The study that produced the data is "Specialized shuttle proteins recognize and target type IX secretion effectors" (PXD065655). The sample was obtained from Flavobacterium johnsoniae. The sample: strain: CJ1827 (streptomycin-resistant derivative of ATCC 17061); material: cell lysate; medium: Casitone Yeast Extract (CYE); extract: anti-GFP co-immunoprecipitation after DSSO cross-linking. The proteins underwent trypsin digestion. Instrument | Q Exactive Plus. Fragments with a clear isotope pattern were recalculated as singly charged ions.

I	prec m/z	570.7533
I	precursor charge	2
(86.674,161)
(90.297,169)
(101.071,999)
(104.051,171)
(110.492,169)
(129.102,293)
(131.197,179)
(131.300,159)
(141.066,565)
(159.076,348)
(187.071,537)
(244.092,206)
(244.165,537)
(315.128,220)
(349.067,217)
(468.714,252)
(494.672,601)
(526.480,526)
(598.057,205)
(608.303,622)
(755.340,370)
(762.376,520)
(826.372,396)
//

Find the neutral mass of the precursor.
1139.492 Da, where the mass equals 2 times (m/z − 1.00728).

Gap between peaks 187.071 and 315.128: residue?
Between the peaks lies a gap of 128.057, matching glutamine (Q), for which the residue mass is 128.059.

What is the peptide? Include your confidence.
* ADQAM(ox)YNSPK 99%

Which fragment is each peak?
101.071 -> Q immonium | 608.303 -> y5 | 187.071 -> b2 | 244.165 -> y2 | 762.376 -> y7-CH4SO | 826.372 -> y7 | 755.340 -> y6 | 159.076 -> a2 | 129.102 -> y1-H2O | 468.714 -> y8-H2O^2 | 315.128 -> b3 | 244.092 -> internal DQ | 104.051 -> M immonium

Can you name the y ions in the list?
y2, y5, y6 and y7.

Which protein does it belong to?
GldJ (gldJ, Q8KRM8), residues 470 to 479; number of other genes with the same peptide: 1.

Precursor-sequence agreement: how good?
Calculation gives m/z 570.7531, hence an error of +0.3 ppm.